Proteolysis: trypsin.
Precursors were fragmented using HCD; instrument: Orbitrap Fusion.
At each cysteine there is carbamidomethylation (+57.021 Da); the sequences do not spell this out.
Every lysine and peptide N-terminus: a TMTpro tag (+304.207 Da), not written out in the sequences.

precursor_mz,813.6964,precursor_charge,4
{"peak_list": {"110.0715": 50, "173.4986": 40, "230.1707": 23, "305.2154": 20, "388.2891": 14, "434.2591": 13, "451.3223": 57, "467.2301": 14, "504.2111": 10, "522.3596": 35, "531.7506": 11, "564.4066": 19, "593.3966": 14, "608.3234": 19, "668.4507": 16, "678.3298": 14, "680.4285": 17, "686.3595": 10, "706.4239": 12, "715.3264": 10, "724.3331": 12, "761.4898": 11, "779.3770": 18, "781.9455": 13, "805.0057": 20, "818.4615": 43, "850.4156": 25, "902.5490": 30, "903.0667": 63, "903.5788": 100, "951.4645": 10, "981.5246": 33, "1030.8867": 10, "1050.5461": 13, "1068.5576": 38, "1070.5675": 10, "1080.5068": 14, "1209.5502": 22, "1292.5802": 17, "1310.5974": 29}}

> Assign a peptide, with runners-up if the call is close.
EDETATEETHPVSWKPEIIK
Chance of being right: 99%

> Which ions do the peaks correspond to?
110.0715 (immonium H); 305.2154 (intact tag); 434.2591 (b1); 451.3223 (y1); 564.4066 (y2); 668.4507 (y6(2+)); 678.3298 (b3); 706.4239 (int SWK); 715.3264 (b10-H2O(2+)); 724.3331 (b10(2+)); 761.4898 (y7(2+)); 779.3770 (b4); 805.0057 (y8(2+)); 850.4156 (b5); 902.5490 (int PVSWK); 903.0667 (y10(2+)); 951.4645 (b6); 1080.5068 (b7); 1209.5502 (b8); 1292.5802 (b9-H2O); 1310.5974 (b9)

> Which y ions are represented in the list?
y1, y2, y6, y7, y8 and y10.

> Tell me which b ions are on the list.
b1, b3, b4, b5, b6, b7, b8, b9 and b10.